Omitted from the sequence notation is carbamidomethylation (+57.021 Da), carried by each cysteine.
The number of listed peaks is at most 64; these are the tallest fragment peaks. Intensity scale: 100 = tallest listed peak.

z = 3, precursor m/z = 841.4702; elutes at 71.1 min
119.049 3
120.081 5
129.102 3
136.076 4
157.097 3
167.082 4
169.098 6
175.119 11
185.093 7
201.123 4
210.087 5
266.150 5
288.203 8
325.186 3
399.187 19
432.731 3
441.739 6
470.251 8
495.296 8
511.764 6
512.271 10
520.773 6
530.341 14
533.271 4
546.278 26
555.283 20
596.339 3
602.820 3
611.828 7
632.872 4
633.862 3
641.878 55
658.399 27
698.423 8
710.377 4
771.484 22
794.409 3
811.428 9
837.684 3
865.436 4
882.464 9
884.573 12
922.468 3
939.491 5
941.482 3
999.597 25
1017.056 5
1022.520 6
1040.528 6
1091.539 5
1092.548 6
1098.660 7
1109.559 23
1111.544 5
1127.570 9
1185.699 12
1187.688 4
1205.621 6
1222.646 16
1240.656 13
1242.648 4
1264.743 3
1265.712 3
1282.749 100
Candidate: APLNVTNTAGTSLPSVDLLQKLR(+0.98)L (weak) or APLNVTNTAGTSLPSVDLLQ(+0.98)KLRL (very weak) or PALNVTNTAGTSLPSVDLLQ(+0.98)KLRL (very weak)
Protein match: mRNA-decapping enzyme 1A (DCP1A, Q9NPI6) | Location: 377-400
Assigned peaks under the best match:
y11: 1282.749
y11^2: 641.878
b12-H2O: 1109.559
internal PSVD: 399.187
b13-H2O: 1222.646
b13: 1240.656
y10: 1185.699
internal PSVDL: 512.271
b9: 882.464
b12: 1127.570
b8: 811.428
y12^2: 698.423
b5: 495.296
internal PS: 185.093
b11-H2O: 1022.520
b2: 169.098
b11: 1040.528
b10: 939.491
y11-H2O^2: 632.872
b9-NH3: 865.436
b7: 710.377
internal VT: 201.123
internal PS-H2O: 167.082
y11-H2O: 1264.743
b6: 596.339
internal PLN: 325.186
b8-NH3: 794.409
b10-NH3: 922.468
internal PS-CO: 157.097

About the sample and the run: Sample species: Homo sapiens. Sample details: strain: Jurkat; extract: K-GG peptide immunoprecipitation; method: SILAC triple labelling (light/medium/heavy), basic reversed-phase fractionation; fraction: basic reversed-phase fraction 4. Fragment ions were generated by HCD.